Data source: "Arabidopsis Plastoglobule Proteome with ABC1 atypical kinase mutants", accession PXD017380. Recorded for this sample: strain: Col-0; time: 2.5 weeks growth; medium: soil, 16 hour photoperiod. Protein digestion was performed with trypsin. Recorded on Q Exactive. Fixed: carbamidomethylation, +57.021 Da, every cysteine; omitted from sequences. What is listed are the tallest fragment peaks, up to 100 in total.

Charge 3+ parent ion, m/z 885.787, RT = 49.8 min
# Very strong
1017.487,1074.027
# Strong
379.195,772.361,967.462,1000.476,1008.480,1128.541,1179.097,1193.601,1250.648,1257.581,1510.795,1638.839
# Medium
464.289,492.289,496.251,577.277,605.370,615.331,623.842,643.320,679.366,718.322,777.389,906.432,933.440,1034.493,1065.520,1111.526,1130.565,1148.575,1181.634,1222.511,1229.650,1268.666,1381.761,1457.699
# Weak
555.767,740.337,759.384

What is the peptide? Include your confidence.
QGIPLITGRFDSLEQLDEFSRSF
Estimated confidence: 0.99

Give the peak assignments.
* 379.20 = b4-NH3
* 492.29 = b5-NH3
* 496.25 = y4
* 555.77 = y9-H2O++
* 605.37 = b6-NH3
* 643.32 = y5
* 772.36 = y6
* 1000.48 = y8
* 1008.48 = y17-H2O++
* 1017.49 = y17++
* 1065.52 = y18-NH3++
* 1074.03 = y18++
* 1128.54 = y9
* 1130.57 = y19++
* 1179.10 = y20++
* 1181.63 = b11-NH3
* 1193.60 = b21-NH3++
* 1257.58 = y10
* 1268.67 = b12-NH3
* 1381.76 = b13-NH3
* 1457.70 = y12
* 1510.80 = b14-NH3
* 1638.84 = b15-NH3

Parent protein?
Cytochrome b559 subunit alpha (psbE, P56779), residues 61 to 83.